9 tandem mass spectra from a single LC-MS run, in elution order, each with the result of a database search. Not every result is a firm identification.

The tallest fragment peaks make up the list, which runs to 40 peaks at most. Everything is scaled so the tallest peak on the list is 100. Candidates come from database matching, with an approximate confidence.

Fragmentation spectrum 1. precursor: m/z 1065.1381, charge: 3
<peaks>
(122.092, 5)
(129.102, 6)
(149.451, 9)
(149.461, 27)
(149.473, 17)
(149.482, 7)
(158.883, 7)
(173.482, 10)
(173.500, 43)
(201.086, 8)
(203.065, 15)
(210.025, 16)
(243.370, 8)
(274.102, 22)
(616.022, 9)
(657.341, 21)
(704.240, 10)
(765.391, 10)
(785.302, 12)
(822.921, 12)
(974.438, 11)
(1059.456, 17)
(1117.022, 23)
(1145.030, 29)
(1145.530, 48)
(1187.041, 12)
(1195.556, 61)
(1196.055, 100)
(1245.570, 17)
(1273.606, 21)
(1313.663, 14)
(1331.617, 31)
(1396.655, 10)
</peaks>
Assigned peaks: y11 at 1313.663; y11 2+ at 657.341; y20 2+ at 1145.030; y21 2+ at 1195.556; y23 2+ at 1273.606; b2 at 203.065; b3 at 274.102; b7 at 704.240; y21-NH3 2+ at 1187.041; b8-H2O at 785.302; y20 2+ isotope at 1145.530; y21 2+ isotope at 1196.055
Candidates, best first:
#1 SDAEEDGVTGSQDEEDSKPKAEEDEILNR as its M+1 isotope, good, 90%

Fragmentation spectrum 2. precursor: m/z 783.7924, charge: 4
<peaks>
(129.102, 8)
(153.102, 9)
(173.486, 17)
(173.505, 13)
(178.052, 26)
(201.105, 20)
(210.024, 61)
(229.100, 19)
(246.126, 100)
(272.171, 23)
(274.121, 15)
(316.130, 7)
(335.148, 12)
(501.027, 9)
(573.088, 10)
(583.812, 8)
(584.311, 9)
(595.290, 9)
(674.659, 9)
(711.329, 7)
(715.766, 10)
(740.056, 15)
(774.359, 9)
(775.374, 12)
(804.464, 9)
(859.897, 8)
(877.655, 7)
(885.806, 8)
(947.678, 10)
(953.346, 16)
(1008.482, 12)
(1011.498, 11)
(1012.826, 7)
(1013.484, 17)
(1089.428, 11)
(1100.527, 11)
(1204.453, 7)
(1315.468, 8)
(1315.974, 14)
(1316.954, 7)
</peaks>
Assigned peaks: y9 at 1089.428; y10 at 1204.453; y21 2+ at 1315.468; y23 3+ at 953.346; b2 at 274.121; y1-H2O at 129.102; a2 at 246.126; int PMS at 316.130; y21 2+ isotope at 1315.974
Candidates, best first:
#1 C[+57.0215]IPMSWTC[+57.0215]DKEDDC[+57.0215]EN[+0.9840]GEDETHC[+57.0215]NK as its M+1 isotope, tentative, 60%

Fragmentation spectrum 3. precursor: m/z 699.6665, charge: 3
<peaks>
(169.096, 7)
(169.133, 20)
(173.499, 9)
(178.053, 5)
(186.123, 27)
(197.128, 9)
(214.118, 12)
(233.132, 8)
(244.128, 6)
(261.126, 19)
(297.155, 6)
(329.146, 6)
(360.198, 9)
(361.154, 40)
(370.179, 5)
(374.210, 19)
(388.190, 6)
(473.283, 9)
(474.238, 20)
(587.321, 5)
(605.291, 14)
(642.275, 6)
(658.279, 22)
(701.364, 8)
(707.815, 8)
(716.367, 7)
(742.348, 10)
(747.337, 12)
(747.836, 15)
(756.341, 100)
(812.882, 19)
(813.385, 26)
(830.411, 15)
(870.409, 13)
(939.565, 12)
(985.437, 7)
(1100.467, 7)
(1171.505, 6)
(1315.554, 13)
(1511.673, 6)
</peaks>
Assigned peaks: y3 at 360.198; y4 at 473.283; y6 at 716.367; y7 at 830.411; y7-NH3 at 813.385
Candidates, best first:
#1 IN[+0.9840]NVPAEGENEVNNELANR, speculative, 25%
#2 INN[+0.9840]VPAEGENEVNNELANR, speculative, 20%
#3 INNVPAEGEN[+0.9840]EVNNELANR, speculative, 15%
Positional isomers that this scan does not fully resolve.

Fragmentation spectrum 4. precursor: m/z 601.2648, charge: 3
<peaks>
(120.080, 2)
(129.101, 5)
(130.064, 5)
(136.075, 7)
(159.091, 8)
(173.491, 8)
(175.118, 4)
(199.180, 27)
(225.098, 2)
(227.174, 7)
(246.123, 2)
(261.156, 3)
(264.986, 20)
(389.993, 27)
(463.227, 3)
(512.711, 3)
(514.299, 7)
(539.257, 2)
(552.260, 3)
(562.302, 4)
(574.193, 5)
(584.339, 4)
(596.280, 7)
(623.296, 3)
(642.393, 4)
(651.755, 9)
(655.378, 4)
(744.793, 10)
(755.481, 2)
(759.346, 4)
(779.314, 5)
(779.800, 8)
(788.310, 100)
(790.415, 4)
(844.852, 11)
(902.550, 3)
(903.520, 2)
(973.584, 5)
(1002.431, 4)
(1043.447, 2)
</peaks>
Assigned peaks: y1 at 175.118; y4 at 539.257; y5 at 596.280; y6 at 759.346; y8 at 1002.431; y10 2+ at 651.755; y11 2+ at 744.793; y12 2+ at 788.310; y13 2+ at 844.852; b2 at 227.174; b8 at 1043.447; y12-NH3 2+ at 779.800; a2 at 199.180; int SWYD[+21.9819] at 574.193; Imm-Y at 136.075; Imm-W at 159.091
Candidates, best first:
#1 LISWYDNEYGYSNR plus a sodium ion in place of a proton (+21.982 Da), site not determined, good, 90%

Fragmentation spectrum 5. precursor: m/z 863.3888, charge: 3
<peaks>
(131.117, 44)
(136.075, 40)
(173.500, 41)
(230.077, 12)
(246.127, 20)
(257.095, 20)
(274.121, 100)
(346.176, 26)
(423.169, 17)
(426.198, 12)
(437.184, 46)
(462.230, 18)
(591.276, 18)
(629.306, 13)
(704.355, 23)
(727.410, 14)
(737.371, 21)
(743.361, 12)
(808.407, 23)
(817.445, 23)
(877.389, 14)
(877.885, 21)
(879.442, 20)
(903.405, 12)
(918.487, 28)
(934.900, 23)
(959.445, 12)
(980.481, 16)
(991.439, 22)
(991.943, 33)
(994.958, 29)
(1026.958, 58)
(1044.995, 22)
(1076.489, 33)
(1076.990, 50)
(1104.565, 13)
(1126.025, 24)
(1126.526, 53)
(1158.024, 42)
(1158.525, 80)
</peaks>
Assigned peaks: y7 at 737.371; y8 at 808.407; y9 at 879.442; y10 at 980.481; y16 2+ at 877.389; y17 2+ at 934.900; y18 2+ at 991.439; y19 2+ at 1026.958; y20 2+ at 1076.489; y21 2+ at 1158.024; b2 at 274.121; b3 at 437.184; y12-NH3 2+ at 591.276; y18-CH4SO 2+ at 959.445; y19-CH4SO 2+ at 994.958; y21-CH4SO 2+ at 1126.025; a2 at 246.127; int C[+57.0215]YV at 423.169; Imm-Y at 136.075; y16 2+ isotope at 877.885; y18 2+ isotope at 991.943; y20 2+ isotope at 1076.990; y21-CH4SO 2+ isotope at 1126.526; y21 2+ isotope at 1158.525
Candidates, best first:
#1 LC[+57.0215]YVALDFEQEM[+15.9949]ATAASSSSLEK and a sodium ion in place of a proton (+21.982 Da), position not fixed by the fragments, tentative, 40%

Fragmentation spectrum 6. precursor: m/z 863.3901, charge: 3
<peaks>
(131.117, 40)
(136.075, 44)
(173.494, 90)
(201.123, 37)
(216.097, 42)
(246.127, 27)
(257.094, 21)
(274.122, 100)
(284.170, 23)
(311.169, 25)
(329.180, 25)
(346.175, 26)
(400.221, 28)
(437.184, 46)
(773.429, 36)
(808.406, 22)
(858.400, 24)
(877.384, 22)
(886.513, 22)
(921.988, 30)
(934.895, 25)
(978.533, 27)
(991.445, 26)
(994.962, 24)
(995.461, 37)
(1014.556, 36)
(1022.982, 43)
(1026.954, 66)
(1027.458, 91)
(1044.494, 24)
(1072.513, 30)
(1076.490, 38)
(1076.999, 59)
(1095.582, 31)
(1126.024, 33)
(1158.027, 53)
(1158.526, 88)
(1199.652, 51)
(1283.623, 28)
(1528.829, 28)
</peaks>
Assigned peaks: y8 at 808.406; y16 2+ at 877.384; y17 2+ at 934.895; y18 2+ at 991.445; y19 2+ at 1026.954; y20 2+ at 1076.490; y21 2+ at 1158.027; b2 at 274.122; b3 at 437.184; y19-CH4SO 2+ at 994.962; y20-CH4SO 2+ at 1044.494; y21-CH4SO 2+ at 1126.024; a2 at 246.127; Imm-Y at 136.075; y19-CH4SO 2+ isotope at 995.461; y19 2+ isotope at 1027.458; y20 2+ isotope at 1076.999; y21 2+ isotope at 1158.526
Candidates, best first:
#1 LC[+57.0215]YVALDFEQEM[+15.9949]ATAASSSSLEK with a sodium ion in place of a proton (+21.982 Da); the site is not settled, tentative, 40%

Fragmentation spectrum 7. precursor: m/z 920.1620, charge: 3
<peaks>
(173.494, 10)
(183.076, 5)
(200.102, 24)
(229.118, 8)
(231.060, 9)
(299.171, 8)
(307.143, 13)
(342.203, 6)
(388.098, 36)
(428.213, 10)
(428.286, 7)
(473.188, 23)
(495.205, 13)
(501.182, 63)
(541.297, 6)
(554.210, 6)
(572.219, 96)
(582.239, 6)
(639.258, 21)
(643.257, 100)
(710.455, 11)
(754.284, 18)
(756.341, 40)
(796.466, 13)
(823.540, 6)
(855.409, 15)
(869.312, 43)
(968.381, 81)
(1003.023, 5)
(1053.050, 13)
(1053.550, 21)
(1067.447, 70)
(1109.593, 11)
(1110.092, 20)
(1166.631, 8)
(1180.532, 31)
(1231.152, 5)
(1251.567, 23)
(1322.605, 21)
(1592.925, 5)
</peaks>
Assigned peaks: y4 at 428.286; y7 at 710.455; y8 at 823.540; y15 2+ at 796.466; y20 2+ at 1053.050; y21 2+ at 1109.593; b2 at 200.102; b3 at 299.171; b4 at 428.213; b5 at 541.297; b2-NH3 at 183.076; y20 2+ isotope at 1053.550; y21 2+ isotope at 1110.092
Candidates, best first:
#1 AQVEIITD[-18.0106]GEEPAEMIQVLGPKPALK, speculative, 20%
#2 AQVEIIT[-18.0106]DGEEPAEMIQVLGPKPALK, speculative, 15%
Positional isomers that this scan does not fully resolve.

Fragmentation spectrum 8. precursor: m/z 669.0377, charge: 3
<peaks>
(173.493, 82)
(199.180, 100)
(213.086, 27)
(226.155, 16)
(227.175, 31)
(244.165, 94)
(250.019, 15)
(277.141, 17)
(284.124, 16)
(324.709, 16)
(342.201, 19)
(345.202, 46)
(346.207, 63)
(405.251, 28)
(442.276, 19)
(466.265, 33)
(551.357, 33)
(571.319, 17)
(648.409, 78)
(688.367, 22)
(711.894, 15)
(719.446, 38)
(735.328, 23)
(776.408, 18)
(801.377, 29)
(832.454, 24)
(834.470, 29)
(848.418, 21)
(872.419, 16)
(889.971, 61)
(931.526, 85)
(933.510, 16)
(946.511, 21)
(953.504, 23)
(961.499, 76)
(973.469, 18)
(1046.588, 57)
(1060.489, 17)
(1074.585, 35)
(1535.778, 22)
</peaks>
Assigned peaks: y2 at 244.165; y5 at 551.357; y6 at 648.409; y6 2+ at 324.709; y7 at 719.446; y8 at 834.470; y9 at 931.526; y9 2+ at 466.265; y15 2+ at 832.454; y16 2+ at 889.971; y17 2+ at 946.511; b2 at 227.175; b3 at 342.201; b8 at 961.499; b9 at 1074.585; y2-H2O at 226.155; a2 at 199.180; a9 at 1046.588; int PD at 213.086; int PDA at 284.124; int PPPI at 405.251
Candidates, best first:
#1 LLDLENIQIPDAPPPIPK + a sodium ion in place of a proton (+21.982 Da) (site open), good, 90%

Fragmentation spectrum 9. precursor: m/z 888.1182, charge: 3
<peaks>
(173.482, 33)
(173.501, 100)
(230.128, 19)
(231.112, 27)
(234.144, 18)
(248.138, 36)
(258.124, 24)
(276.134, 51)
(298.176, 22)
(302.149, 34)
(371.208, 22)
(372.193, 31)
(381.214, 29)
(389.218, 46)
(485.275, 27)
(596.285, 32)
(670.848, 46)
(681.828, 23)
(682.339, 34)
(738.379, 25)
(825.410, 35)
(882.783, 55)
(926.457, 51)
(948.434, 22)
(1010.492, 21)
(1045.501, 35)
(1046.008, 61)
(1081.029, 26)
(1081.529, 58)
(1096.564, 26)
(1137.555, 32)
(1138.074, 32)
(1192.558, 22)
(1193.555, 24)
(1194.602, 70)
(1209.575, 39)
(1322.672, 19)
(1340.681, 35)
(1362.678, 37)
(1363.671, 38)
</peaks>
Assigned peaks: y2 at 234.144; y3 at 381.214; y7 at 738.379; y8 at 825.410; y9 at 926.457; y11 at 1096.564; y13 at 1340.681; y13 2+ at 670.848; y20 2+ at 1045.501; y21 2+ at 1081.029; y22 2+ at 1137.555; b2 at 276.134; b3 at 389.218; b11 at 1209.575; b12 at 1322.672; b2-H2O at 258.124; b3-H2O at 371.208; b3-NH3 at 372.193; b4-NH3 at 485.275; b11-NH3 at 1192.558; a2 at 248.138; int PFG at 302.149; y20 2+ isotope at 1046.008; y21 2+ isotope at 1081.529; b11-NH3 isotope at 1193.555
Candidates, best first:
#1 QFLLAAEAIDDIPFGITSNSGVFSK, carrying a sodium ion in place of a proton (+21.982 Da) at an undetermined site, good, 90%

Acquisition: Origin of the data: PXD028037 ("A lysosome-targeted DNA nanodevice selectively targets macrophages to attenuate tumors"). The sample was taken from Mus musculus. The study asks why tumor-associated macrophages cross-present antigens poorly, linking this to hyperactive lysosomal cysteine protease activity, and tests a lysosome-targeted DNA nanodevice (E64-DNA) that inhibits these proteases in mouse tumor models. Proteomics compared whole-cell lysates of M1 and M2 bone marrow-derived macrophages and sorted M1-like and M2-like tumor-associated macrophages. Cells lysed in 4% sodium deoxycholate, reduced with DTT, alkylated with iodoacetamide, trypsin digested overnight, SDC removed by TFA precipitation, desalted on Oasis HLB µElution plate; LC-MS/MS on Orbitrap Fusion Lumos. Peptides were produced with trypsin as the protease. Spectra from Orbitrap Fusion Lumos, fragmentation method HCD.